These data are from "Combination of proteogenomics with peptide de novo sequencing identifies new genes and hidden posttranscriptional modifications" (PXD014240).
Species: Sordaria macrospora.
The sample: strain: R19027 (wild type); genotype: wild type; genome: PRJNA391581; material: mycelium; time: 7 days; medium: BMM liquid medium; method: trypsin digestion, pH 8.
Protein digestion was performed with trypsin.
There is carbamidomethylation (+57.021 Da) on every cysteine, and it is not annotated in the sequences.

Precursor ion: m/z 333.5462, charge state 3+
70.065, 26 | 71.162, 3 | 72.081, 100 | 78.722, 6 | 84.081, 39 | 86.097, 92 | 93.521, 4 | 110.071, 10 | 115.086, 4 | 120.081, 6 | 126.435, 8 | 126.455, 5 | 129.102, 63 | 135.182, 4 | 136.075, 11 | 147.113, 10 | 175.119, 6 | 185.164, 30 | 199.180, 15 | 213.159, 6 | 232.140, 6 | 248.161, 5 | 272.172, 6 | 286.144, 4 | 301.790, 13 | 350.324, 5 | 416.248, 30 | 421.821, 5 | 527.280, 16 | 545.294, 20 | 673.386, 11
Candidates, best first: {"VLLKEPATK": "confident"}
Modifications: none; Elemental formula: C46H83N11O13; Calculated monoisotopic mass: 997.6172 Da; Error: -0.4 ppm; Explained intensity: 79%; Bonds covered: 6 of 8; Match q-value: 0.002; Order not shown by the fragments: V1-L2, P6-A7
Matched peaks: 72.081 (immonium V) | 86.097 (immonium L/I) | 129.102 (y(1)-H2O) | 84.081 (immonium K-NH3) | 185.164 (a(2)) | 416.248 (y(4)) | 70.065 (immonium P) | 545.294 (y(5)) | 527.280 (y(5)-H2O) | 673.386 (y(6)) | 147.113 (y(1)) | 213.159 (b(2)) | 248.161 (y(2))